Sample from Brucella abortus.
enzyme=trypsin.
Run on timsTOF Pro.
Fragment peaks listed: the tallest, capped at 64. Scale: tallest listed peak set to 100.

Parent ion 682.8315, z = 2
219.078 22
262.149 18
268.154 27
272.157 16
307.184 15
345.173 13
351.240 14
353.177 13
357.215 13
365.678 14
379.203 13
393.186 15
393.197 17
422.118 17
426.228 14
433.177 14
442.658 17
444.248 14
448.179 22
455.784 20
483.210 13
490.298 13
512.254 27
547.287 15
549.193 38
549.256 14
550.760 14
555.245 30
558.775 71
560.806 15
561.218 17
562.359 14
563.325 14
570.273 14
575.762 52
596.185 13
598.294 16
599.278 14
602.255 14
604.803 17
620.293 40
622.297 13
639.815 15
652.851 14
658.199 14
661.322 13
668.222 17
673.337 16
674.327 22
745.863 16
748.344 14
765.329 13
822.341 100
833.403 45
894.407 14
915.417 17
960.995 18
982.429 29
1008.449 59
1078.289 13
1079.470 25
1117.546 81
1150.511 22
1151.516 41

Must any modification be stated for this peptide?
No reportable modification.

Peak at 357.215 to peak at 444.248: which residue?
That is a gap of 87.033, so it matches serine (S) (residue mass 87.032).

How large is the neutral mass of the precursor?
It is 1363.648 Da, since (m/z − 1.00728) × 2 gives that value.

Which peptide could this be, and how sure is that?
#1 TIAASVENADMSR | 99%

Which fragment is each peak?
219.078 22 ?
262.149 18 y2
268.154 27 ?
272.157 16 ?
307.184 15 ?
345.173 13 ?
351.240 14 ?
353.177 13 ?
357.215 13 b4
365.678 14 ?
379.203 13 ?
393.186 15 ?
393.197 17 y3
422.118 17 ?
426.228 14 b5-H2O
433.177 14 ?
442.658 17 ?
444.248 14 b5
448.179 22 ?
455.784 20 ?
483.210 13 ?
490.298 13 ?
512.254 27 ?
547.287 15 ?
549.193 38 ?
549.256 14 ?
550.760 14 ?
555.245 30 ?
558.775 71 ?
560.806 15 ?
561.218 17 ?
562.359 14 ?
563.325 14 ?
570.273 14 ?
575.762 52 y11 2+
596.185 13 ?
598.294 16 ?
599.278 14 ?
602.255 14 ?
604.803 17 ?
620.293 40 ?
622.297 13 ?
639.815 15 ?
652.851 14 ?
658.199 14 ?
661.322 13 ?
668.222 17 ?
673.337 16 ?
674.327 22 precursor-NH3 2+
745.863 16 ?
748.344 14 ?
765.329 13 ?
822.341 100 y7
833.403 45 ?
894.407 14 ?
915.417 17 ?
960.995 18 ?
982.429 29 ?
1008.449 59 y9
1078.289 13 ?
1079.470 25 y10
1117.546 81 ?
1150.511 22 y11
1151.516 41 ?